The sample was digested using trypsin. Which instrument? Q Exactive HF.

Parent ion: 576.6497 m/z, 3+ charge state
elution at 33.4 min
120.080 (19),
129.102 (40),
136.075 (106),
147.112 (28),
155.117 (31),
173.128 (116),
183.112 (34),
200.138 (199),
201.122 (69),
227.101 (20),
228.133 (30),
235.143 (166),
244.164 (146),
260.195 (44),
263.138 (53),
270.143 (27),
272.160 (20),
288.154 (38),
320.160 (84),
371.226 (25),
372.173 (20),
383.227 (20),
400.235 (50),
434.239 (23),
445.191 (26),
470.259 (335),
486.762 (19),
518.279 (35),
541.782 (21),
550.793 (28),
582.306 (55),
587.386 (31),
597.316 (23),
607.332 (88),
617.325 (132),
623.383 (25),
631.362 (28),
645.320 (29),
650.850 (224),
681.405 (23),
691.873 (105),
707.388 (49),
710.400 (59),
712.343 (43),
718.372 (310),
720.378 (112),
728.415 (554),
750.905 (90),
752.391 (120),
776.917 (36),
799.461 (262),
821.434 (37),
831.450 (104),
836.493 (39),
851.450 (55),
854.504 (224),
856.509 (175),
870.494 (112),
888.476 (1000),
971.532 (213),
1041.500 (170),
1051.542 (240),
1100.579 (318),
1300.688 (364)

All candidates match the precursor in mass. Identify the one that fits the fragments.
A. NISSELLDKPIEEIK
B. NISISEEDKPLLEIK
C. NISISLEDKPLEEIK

C. For the b and y ions, the match counts are 10 for A, 8 for B and 15 for C.

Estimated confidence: 99%
Peak identities: y1-18 = 129.102; y1 = 147.112; a2 = 200.138; b2 = 228.133; y2 = 260.195; internal SIS-18 = 270.143; internal SIS = 288.154; y3-18 = 371.226; internal LEE = 372.173; internal SLED = 445.191; y4 = 518.279; y9-18^2 = 541.782; y9^2 = 550.793; internal PLEEI = 582.306; b11-17^2 = 597.316; y10^2 = 607.332; y5 = 631.362; y11^2 = 650.850; y12^2 = 707.388; y6-18 = 710.400; y6 = 728.415; y13^2 = 750.905; y7 = 856.509; y8 = 971.532; y9 = 1100.579; y11 = 1300.688